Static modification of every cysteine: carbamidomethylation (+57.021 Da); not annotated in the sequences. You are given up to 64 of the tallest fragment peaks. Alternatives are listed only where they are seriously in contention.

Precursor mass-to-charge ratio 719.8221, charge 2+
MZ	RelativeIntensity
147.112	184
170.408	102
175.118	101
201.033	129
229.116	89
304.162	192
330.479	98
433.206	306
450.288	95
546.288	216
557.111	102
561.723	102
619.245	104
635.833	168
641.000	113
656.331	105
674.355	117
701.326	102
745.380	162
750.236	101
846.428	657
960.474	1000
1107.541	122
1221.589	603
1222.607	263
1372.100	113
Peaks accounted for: 175.118 y1 +R, 304.162 y2 +E, 433.206 y3 +E, 546.288 y4 +I, 674.355 y5 +Q, 745.380 y6 +A, 846.428 y7 +T, 960.474 y8 +N, 1107.541 y9 +F, 1221.589 y11 +GG, 656.331 y5-18
Putative peptide: GCGGFNTAQIEER
Probability: 99%
Other candidates: nothing close
PTMs: only the fixed ones; Molecular formula: C58H91N19O22S; Explained intensity: 66%; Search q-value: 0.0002; From protein: Mediator of RNA polymerase II transcription subunit 17 (mdt-17, Q9NAL4); Residues: 432-444; Species: Caenorhabditis elegans; Precursor neutral mass: 1437.630 Da; Order taken from the database: G1-C2

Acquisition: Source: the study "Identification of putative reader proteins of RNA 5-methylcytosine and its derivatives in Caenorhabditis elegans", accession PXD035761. Sample origin: Caenorhabditis elegans. RNA pulldown study to find proteins that read 5-methylcytosine (m5C) and its oxidised derivatives (hm5C, hm5Cm, f5C) in C. elegans. Biotinylated RNA baits carrying modified cytosines in single-strand, double-strand and loop contexts were incubated with whole-worm lysates from gravid adults, with beads-only and unmodified-C baits as controls, in biological triplicate. Sample conditions: material: whole worm lysate, RNA bait pulldown; time: gravid adult; medium: NGM plates with E. coli HB101. Digested with trypsin. The mass spectrometer used for acquisition was Q Exactive. Where isotope peaks gave a fragment's charge, it was converted to its singly charged m/z.